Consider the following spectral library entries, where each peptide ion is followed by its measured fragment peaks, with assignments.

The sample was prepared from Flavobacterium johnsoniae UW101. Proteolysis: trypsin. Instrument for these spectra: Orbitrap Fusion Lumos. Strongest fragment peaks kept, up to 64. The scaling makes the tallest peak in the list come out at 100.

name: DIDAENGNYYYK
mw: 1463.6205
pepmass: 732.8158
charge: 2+
peak	Ion m/z	int	annotation
1	125.094	5
2	129.102	11	y1-18
3	130.086	8	y1-17
4	136.075	5	imm. Y
5	147.112	17	y1
6	159.076	6	int. DA-28
7	187.071	11	int. DA
8	201.123	100	a2
9	215.772	5
10	222.107	5
11	224.284	5
12	229.117	21	b2
13	296.011	6
14	310.176	10	y2
15	322.697	7
16	344.144	26	b3
17	473.238	15	y3
18	508.762	6
19	683.135	6
20	803.294	7
21	807.367	11	y6
22	921.406	16	y7
23	1050.451	13	y8
24	1121.479	15	y9
25	1236.511	16	y10
26	1322.073	7
//
Reliability: 0.99

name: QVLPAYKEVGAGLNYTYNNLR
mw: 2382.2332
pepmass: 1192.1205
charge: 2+
peak	Ion m/z	int	annotation
1	160.411	6
2	160.722	6
3	169.096	19	int. PA
4	173.034	6
5	175.118	13	y1
6	178.219	12
7	180.624	7
8	183.112	13
9	184.151	7
10	200.139	33	a2
11	204.086	11
12	210.124	13	b2-18
13	214.501	8
14	218.188	7
15	228.134	40	b2
16	230.383	8
17	255.270	7
18	279.617	8
19	291.070	7
20	292.165	10	int. YK
21	323.206	14	b3-18
22	332.161	19	int. PAY
23	341.218	23	b3
24	359.776	8
25	421.246	9	b4-17
26	435.331	7
27	460.255	18	int. PAYK
28	473.743	9
29	475.525	8
30	511.602	8
31	571.285	9
32	574.844	7
33	589.297	13	int. PAYKE
34	603.083	7
35	688.362	14	int. PAYKEV
36	756.380	9
37	1022.016	22	y18^2+
38	1057.513	19	y8
39	1170.588	15	y9
40	1183.106	10	parent-18^2+
41	1184.106	22
42	1220.807	9
43	1227.608	35	y10
44	1298.647	21	y11
45	1355.667	100	y12
46	1357.690	9
47	1427.408	10
48	1454.737	51	y13
49	1512.750	13
50	1583.777	32	y14
51	1584.783	47	y14 iso1
52	1711.870	20	y15
//
Reliability: 0.99